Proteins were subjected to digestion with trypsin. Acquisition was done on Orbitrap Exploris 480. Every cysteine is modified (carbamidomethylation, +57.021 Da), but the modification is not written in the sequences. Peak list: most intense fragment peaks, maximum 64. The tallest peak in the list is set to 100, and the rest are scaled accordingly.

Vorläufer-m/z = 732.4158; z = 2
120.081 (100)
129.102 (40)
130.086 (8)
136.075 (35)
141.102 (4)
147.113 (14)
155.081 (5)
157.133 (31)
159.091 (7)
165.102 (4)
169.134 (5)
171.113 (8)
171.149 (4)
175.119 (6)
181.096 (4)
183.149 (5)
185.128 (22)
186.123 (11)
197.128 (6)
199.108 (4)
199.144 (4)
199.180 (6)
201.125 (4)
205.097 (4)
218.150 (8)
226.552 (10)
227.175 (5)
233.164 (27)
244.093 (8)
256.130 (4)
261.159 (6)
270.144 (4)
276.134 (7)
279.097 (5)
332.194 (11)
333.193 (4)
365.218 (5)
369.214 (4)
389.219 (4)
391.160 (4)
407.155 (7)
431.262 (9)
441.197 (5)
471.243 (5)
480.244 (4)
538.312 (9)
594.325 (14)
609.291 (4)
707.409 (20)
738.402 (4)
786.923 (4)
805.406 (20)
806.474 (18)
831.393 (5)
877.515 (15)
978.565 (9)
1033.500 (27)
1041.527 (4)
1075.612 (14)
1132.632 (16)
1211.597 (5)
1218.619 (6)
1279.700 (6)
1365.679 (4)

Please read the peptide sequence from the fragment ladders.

With a charge of 2+, the precursor at m/z 732.4158 amounts to 1462.817 Da as a neutral molecule.

y series, read from the C-terminus, starting from water plus a proton (19.018):
y1 147.113: +128.095 = K
y2 218.150: +71.037 = A
y4 431.262: +213.112 = a gap consistent with G + R, or N + V
y5 594.325: +163.063 = Y
y6 707.409: +113.084 = L/I
y7 806.474: +99.065 = V
y8 877.515: +71.041 = A
y9 978.565: +101.050 = T
y10 1075.612: +97.047 = P
y12 1279.700: +204.088 = a gap consistent with F + G
Remaining mass between the last y ion and MH+: 184.12 = a gap consistent with A + L/I

b ions, from the N-terminus, starting at a proton (1.007):
b2 185.128: +184.121 = a gap consistent with A + L/I
b3 332.194: +147.066 = F
b4 389.219: +57.025 = G
b 1132.632: +743.413 = a stretch of undetermined residues
From the final b ion to the whole peptide (MH+ minus water): 313.18 = a stretch of undetermined residues

From b 1132.632, y 431.262 and the neutral mass: 99.06 = V
From b 1132.632, y 218.150 and the neutral mass: 114.05 = N

The steps fix <184.121>FGPTAVLYVNAK, where a mass stands for residues that they leave open. L is written for L/I.

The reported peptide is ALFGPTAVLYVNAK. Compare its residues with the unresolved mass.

- AL: calculated 184.121, observed 184.121
Calculated mass 1462.818 Da; observed 1462.817 Da.

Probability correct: 99%
Assigned peaks:
| m/z | ion |
|---|---|
| 120.081 | imm F |
| 129.102 | y1-H2O |
| 130.086 | y1-NH3 |
| 136.075 | imm Y |
| 147.113 | y1 |
| 155.081 | int. GP |
| 157.133 | a2 |
| 171.113 | int. AV |
| 181.096 | int. PT-H2O |
| 185.128 | b2 |
| 199.108 | int. PT |
| 201.125 | y2-NH3 |
| 205.097 | int. FG |
| 218.150 | y2 |
| 233.164 | int. LF-CO |
| 256.130 | int. GPT |
| 261.159 | int. LF |
| 270.144 | int. PTA |
| 332.194 | b3 |
| 369.214 | int. PTAV |
| 389.219 | b4 |
| 431.262 | y4 |
| 538.312 | y10²⁺ |
| 594.325 | y5 |
| 707.409 | y6 |
| 806.474 | y7 |
| 877.515 | y8 |
| 978.565 | y9 |
| 1075.612 | y10 |
| 1132.632 | b11 |
| 1279.700 | y12 |